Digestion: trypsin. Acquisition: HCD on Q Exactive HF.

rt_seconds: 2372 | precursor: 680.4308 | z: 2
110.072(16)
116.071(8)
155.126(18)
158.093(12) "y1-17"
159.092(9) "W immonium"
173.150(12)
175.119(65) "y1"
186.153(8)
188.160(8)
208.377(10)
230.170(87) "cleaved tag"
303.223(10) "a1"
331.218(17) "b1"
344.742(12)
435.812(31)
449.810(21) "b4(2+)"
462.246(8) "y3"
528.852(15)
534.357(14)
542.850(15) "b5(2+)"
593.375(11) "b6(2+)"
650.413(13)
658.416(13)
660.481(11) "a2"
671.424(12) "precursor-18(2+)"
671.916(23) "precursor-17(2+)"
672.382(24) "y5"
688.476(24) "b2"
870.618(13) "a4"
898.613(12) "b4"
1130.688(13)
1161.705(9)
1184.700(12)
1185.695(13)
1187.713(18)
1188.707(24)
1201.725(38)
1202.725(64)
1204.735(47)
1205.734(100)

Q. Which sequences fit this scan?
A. [+229.1629]-TK[+229.1629]PIWTR (very likely, 95%)